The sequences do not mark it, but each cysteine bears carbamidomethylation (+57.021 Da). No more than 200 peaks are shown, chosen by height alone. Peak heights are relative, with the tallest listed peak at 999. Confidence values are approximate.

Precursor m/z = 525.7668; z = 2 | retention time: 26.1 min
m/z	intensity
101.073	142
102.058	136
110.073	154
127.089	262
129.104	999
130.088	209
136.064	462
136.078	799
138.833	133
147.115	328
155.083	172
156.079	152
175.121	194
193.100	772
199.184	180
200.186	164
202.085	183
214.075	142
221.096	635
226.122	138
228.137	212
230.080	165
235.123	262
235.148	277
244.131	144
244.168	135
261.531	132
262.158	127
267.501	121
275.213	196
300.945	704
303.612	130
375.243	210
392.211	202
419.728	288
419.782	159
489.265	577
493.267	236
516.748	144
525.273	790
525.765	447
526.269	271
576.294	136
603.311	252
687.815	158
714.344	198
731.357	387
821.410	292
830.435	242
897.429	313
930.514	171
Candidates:
1. GYVQNPHVH (99%)
PTMs: none | Calculated monoisotopic mass: 1049.5043 Da | Explained intensity: 34% | Taxon: Brochothrix thermosphacta | Observed mass: 1049.519 Da | Termini: one end was not made by the enzyme
Fragment annotation: immonium Y 136.08; a2+ 193.10; b2+ 221.10; y4+ 489.27; precursor++ 525.77; precursor++ M+1 526.27; y5+ 603.31; y7+ 830.44; y3+ 392.21; y6-NH3+ 714.34; immonium H 110.07; y1+ 156.08; immonium Q 101.07

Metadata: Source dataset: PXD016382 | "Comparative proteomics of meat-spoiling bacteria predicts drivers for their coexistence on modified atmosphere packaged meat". Recorded for this sample: material: bacterial cells; medium: meat simulation medium; time: exponential growth phase. The enzyme used for digestion was trypsin. Fragmentation: HCD; instrument: Q Exactive HF-X.